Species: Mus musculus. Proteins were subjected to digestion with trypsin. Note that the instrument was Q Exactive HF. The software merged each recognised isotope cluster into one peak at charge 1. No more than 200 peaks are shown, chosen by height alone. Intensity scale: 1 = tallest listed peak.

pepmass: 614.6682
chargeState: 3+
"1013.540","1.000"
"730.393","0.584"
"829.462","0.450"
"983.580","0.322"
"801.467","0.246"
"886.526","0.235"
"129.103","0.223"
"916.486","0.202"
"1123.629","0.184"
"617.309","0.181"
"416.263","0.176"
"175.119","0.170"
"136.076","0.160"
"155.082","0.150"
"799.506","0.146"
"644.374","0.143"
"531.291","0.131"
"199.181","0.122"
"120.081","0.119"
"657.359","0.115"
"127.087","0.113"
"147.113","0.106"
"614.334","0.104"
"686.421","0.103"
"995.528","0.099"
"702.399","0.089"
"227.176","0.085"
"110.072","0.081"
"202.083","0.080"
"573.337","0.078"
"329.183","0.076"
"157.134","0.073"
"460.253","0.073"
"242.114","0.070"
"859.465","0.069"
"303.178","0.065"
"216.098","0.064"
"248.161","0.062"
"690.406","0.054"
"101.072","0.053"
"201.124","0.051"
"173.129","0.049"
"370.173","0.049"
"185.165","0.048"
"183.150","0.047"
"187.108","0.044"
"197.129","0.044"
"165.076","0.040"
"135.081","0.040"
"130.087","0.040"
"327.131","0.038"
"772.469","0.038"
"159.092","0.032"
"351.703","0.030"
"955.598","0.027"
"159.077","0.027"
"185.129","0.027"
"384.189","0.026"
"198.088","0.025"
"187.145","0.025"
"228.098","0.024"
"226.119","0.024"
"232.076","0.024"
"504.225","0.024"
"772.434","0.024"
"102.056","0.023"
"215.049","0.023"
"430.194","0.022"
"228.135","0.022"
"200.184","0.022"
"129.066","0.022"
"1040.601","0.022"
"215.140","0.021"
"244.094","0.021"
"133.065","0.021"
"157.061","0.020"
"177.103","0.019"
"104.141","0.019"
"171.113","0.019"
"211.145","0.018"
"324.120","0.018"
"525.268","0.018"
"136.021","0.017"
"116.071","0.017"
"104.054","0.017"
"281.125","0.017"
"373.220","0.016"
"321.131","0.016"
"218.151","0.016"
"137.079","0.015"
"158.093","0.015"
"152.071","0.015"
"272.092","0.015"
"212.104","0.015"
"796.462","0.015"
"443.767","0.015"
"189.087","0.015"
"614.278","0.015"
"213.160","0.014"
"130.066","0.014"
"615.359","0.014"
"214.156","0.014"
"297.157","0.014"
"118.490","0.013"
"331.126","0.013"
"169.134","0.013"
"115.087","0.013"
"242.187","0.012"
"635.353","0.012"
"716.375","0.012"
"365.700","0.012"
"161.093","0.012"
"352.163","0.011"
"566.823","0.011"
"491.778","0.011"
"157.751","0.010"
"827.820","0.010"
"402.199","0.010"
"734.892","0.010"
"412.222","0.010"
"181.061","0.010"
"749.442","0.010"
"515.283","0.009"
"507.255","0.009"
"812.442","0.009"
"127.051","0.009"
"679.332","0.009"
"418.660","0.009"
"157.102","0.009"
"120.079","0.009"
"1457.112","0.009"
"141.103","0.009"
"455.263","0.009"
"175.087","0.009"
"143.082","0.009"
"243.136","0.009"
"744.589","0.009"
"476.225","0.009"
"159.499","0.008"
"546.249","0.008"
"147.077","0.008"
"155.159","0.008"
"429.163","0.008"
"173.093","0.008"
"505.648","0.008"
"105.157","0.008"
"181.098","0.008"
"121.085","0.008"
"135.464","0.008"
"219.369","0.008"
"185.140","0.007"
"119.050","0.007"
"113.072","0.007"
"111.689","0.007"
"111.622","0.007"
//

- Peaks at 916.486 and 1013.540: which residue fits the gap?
  The match is proline (P): gap 97.054, residue mass 97.053.

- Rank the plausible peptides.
  MRSELLVPGSQLDLGAR 99%

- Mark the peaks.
  101.072 = Q immonium; 102.056 = E immonium; 104.054 = M immonium; 127.087 = internal PG-CO; 129.066 = internal GA; 155.082 = internal PG; 158.093 = y1-NH3; 169.134 = internal VP-CO; 171.113 = internal LG; 175.119 = y1; 185.165 = internal LV-CO; 197.129 = internal VP; 198.088 = internal SQ-H2O; 199.181 = internal LL-CO; 200.184 = internal LL-CO M+1; 213.160 = internal LV; 215.140 = internal EL-CO; 216.098 = internal SQ; 227.176 = internal LL; 242.114 = internal PGS; 243.136 = internal EL; 303.178 = y3; 329.183 = internal SQL; 365.700 = b6(2+); 370.173 = internal PGSQ; 416.263 = y4; 504.225 = b4; 531.291 = y5; 617.309 = b5; 644.374 = y6; 702.399 = a6; 730.393 = b6; 772.434 = y7; 801.467 = a7; 812.442 = b7-NH3; 829.462 = b7; 859.465 = y8; 916.486 = y9; 995.528 = y10-H2O; 1013.540 = y10

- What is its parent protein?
  Processing of 1, ribonuclease P/MRP family, (S. cerevisiae) (Pop1, Q8K205), residues 605 to 621.

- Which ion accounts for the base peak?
  m/z 1013.540 is identified as y10, representing the last 10 residues (PGSQLDLGAR), charge 1+.

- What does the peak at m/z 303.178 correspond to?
  You are looking at y3 at m/z 303.178, which corresponds to the last 3 residues (GAR), charge 1+.

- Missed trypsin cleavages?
  1 missed: after R2.